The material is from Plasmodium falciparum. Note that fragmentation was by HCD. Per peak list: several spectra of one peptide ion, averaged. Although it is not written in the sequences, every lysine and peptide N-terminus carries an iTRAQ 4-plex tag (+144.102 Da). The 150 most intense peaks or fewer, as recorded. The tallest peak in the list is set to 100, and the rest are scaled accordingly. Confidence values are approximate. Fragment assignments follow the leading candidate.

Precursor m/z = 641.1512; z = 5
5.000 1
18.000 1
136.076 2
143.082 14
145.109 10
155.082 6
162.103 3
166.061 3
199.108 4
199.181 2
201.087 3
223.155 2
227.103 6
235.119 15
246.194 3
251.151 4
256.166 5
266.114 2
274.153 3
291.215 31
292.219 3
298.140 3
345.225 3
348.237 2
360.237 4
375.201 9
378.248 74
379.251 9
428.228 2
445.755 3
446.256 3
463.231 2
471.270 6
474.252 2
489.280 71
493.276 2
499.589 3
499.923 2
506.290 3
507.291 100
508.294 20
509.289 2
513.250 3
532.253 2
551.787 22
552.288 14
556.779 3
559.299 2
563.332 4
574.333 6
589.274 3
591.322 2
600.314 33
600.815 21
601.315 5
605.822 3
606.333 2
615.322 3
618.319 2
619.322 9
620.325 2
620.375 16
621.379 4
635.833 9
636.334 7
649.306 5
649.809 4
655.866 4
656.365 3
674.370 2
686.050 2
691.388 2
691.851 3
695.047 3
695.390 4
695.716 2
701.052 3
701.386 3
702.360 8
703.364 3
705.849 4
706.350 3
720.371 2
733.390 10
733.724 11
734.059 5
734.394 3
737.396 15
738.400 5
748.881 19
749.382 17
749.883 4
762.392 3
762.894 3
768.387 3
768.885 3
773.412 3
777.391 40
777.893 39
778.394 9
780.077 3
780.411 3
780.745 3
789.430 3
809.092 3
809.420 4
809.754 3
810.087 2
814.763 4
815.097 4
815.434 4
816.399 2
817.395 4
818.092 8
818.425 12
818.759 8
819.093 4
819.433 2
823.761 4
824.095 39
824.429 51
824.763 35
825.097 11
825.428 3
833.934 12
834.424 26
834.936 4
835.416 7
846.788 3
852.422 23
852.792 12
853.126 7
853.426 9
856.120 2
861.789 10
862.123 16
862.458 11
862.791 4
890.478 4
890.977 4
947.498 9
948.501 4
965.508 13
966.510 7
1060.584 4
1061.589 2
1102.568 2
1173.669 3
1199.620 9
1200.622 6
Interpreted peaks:
291.215,y1
378.248,y2
507.291,y3
620.375,y4
274.153,b1
375.201,b2
619.322,b4
720.371,b5
947.498,b7
1060.584,b8
1173.669,b9
655.866,b10++
691.388,b11++
695.047,b15+++
823.761,b19+++
360.237,y2-H2O
489.280,y3-H2O
702.360,b5-H2O
816.399,b6-H2O
817.395,b6-NH3
591.322,a4
199.108,internal TP
223.155,internal IH-CO
251.151,internal IH
136.076,immonium Y
145.109,intact tag
292.219,y1 isotope
379.251,y2 isotope
508.294,y3 isotope
509.289,y3 2nd isotope
620.325,b4 isotope
621.379,y4 isotope
656.365,b10++ isotope
695.390,b15+++ isotope
695.716,b15+++ 2nd isotope
703.364,b5-H2O isotope
948.501,b7 isotope
1061.589,b8 isotope
Sequence: ETPFTNILIHAYKEHNGTNLIESK
Reliability: 99%
Mods: only the fixed ones
Formula: C136[13C]9H229N36[15N]3O42
Theoretical neutral mass: 3200.7195 Da
Share of listed intensity explained: 34%
Cleavages seen: 15 of 23
Order taken from the database: P3-F4, N6-I7, Y12-H15, N16-N19